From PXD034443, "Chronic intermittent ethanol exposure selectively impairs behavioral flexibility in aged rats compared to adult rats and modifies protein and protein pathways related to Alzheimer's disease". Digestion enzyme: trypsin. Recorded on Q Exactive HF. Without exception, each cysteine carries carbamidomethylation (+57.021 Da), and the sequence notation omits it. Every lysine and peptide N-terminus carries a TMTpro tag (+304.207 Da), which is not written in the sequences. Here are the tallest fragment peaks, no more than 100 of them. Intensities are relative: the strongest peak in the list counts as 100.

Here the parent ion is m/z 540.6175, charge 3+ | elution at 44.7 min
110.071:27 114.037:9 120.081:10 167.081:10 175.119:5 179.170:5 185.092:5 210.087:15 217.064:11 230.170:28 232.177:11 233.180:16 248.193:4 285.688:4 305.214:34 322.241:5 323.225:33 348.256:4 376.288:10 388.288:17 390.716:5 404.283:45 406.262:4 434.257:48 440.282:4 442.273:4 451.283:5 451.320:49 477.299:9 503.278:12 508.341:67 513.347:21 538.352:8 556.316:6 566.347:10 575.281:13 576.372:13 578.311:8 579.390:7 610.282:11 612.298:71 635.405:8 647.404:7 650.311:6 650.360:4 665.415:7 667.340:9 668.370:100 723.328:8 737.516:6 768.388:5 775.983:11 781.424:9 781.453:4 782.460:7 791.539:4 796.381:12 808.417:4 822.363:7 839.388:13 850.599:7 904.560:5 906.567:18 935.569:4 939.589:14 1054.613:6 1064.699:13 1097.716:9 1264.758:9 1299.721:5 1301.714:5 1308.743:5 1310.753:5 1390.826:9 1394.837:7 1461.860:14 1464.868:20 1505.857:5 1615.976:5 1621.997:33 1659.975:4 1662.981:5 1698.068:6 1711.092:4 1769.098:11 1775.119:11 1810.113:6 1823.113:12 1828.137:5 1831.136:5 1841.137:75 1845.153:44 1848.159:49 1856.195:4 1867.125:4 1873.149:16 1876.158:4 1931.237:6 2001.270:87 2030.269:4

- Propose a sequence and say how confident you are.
  TDGCTICGK, probability 99%

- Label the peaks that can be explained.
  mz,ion
451.320,y1 +K
508.341,y2 +G
668.370,y3 +C
781.453,y4 +I
406.262,b1 +T
578.311,b3 +DG
839.388,b5 +CT
650.360,y3-H2O
503.278,b2-H2O
305.214,cleaved tag

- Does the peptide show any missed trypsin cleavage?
  Zero.

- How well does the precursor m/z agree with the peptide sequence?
  Computed m/z 540.6174, giving +0.2 ppm error.

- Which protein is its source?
  Zinc finger protein 300 (Zfp300, M0RD89), residues 496 to 504.